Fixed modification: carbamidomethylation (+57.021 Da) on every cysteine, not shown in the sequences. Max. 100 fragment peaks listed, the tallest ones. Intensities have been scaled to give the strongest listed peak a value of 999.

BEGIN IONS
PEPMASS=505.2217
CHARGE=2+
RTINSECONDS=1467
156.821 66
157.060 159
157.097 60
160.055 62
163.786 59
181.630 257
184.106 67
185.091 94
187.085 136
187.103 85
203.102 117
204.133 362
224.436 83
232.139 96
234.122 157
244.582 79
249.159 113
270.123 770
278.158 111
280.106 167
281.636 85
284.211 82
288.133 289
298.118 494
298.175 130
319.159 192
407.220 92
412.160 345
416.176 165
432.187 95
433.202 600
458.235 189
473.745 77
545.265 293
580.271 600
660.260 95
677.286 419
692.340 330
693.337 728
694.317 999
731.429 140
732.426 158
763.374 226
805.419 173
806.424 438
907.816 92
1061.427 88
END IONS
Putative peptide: EWNFNDGK
Est. probability: 0.99
Mods: none
Molecular formula: C45H60N12O15
Error: -1.2 ppm
Intensity explained: 43%
Bond coverage: 5 of 7
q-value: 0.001
Residues the ladder does not order: E1-W2, G7-K8
Explained peaks: 204.13: y2, 281.64: y5-H2O^2+, 288.13: a2, 298.12: b2-H2O, 319.16: y3, 412.16: b3-H2O, 416.18: y4-NH3, 432.19: y7-NH3^2+, 433.20: y4, 580.27: y5, 677.29: y6-NH3, 694.32: y6

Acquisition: Sample origin: Saccharomyces cerevisiae. Recorded for this sample: strain: BY4741; material: isolated vacuoles; genotype: vps35 deletion; time: stationary phase. Proteins were subjected to digestion with trypsin. The mass spectrometer used was Orbitrap Eclipse, with HCD as the fragmentation method.